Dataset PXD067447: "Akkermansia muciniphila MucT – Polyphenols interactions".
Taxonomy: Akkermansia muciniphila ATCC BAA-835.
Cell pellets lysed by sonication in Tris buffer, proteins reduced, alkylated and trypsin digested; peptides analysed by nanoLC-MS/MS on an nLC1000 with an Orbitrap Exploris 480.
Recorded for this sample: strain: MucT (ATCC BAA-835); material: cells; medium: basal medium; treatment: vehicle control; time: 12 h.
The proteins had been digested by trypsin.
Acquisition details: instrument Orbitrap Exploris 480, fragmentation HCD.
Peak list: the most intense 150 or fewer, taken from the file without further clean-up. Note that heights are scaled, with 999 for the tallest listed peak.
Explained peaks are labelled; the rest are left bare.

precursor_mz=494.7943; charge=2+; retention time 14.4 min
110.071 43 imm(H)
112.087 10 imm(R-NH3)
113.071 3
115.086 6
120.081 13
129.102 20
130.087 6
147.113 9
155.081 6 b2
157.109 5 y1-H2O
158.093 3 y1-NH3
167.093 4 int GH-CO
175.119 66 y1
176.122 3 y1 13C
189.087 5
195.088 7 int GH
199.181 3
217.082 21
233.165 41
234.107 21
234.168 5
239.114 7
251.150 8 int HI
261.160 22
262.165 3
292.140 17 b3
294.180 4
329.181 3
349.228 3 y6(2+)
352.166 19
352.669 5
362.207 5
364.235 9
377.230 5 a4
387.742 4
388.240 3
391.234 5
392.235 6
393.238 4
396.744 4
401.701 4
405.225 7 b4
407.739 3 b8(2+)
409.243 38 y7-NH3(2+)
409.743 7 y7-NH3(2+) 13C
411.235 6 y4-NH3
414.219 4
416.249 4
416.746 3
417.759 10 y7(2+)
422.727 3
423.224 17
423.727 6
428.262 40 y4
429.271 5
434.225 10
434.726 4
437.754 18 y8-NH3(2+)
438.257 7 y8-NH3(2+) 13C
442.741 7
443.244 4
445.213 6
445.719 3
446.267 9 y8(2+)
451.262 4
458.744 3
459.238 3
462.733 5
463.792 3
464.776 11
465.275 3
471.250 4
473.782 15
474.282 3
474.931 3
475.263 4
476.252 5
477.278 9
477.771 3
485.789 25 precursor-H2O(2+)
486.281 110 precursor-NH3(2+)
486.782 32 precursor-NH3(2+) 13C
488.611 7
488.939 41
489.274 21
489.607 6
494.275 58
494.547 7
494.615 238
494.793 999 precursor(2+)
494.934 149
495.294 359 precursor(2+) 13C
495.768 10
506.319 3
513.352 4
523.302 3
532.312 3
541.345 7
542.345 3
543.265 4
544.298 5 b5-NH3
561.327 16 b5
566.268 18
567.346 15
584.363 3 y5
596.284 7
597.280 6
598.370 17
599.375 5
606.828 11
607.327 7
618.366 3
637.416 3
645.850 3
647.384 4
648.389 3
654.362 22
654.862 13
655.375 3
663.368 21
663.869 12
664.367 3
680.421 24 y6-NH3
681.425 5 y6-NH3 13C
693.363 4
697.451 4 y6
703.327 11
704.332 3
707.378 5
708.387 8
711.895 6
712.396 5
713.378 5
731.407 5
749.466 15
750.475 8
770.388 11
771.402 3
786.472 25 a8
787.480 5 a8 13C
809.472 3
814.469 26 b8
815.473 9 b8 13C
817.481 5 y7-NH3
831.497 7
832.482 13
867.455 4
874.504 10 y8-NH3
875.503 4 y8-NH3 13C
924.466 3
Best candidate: PGHIRPGVR [confident]
Mods: none
Monoisotopic mass: 987.5726 Da
Matched intensity: 61%
Bonds covered: 6 of 8
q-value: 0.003
From protein: Sulfatase (Amuc_1033, B2UQX4)
Location: 422-430
Taxon: Akkermansia muciniphila
Order not fixed by the main ion series: P6-V8